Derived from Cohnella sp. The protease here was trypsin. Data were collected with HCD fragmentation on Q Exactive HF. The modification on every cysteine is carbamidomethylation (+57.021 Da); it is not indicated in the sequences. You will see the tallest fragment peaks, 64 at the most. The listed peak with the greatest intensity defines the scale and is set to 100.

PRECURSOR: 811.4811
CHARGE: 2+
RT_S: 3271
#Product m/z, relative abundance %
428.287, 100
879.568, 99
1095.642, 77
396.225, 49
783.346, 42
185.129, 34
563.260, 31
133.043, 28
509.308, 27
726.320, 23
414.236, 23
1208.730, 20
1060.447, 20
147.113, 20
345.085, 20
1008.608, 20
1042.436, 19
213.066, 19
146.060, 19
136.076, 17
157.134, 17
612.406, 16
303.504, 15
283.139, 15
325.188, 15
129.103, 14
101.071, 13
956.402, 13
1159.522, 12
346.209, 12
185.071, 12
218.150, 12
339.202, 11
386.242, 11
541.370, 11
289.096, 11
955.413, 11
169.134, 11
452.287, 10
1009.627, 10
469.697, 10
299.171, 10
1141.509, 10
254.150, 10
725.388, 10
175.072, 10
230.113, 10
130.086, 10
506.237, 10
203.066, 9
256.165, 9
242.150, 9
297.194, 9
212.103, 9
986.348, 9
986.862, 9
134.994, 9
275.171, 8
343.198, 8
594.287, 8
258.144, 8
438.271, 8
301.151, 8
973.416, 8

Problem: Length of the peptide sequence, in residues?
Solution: 17 residues.

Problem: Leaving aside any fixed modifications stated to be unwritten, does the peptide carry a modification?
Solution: Modifications to report: none.

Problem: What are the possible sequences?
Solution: LAAGTISEPAVALPLAK
Posterior probability: 0.99

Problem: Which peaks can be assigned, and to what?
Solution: 147.11 y_1, 218.15 y_2, 428.29 y_4, 541.37 y_5, 612.41 y_6, 879.57 y_9, 1008.61 y_10, 1095.64 y_11, 1208.73 y_12, 185.13 b_2, 256.17 b_3, 414.24 b_5, 129.10 y_1-H2O, 130.09 y_1-NH3, 396.23 b_5-H2O, 509.31 b_6-H2O, 725.39 b_8-H2O, 157.13 a_2, 386.24 a_5, 212.10 internal AGT-H2O, 230.11 internal AGT, 242.15 internal AVA, 301.15 internal AAGT, 339.20 internal PAVA, 343.20 internal AGTI, 452.29 internal PAVAL

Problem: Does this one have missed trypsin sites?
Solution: No missed sites.